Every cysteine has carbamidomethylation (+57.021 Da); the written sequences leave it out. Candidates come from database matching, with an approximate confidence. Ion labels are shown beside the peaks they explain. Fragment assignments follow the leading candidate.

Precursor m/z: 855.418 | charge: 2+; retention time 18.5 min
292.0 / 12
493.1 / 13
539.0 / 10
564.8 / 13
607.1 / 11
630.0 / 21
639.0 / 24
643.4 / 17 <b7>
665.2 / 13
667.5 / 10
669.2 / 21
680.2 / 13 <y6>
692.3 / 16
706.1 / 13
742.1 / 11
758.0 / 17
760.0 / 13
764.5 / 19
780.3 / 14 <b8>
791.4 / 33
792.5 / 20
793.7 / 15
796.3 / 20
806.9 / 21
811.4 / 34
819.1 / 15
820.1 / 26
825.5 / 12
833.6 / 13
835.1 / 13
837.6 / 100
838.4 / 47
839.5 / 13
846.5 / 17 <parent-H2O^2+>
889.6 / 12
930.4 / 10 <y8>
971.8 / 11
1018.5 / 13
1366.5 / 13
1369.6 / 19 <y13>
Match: [Formyl]-AIQGGTSHHLGQNFSK
P(correct): 0.30
Neutral mass: 1708.821 Da

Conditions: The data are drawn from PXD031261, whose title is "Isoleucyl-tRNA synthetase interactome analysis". The sample comes from Homo sapiens. Experimental condition: strain: HEK293T; material: cells; extract: anti-Flag affinity purification eluate, in-gel tryptic digest. The digest was prepared with trypsin. The peptide ions were fragmented by CID; the mass spectrometer was Orbitrap Fusion Lumos. Fragment tolerance: 0.5 m/z.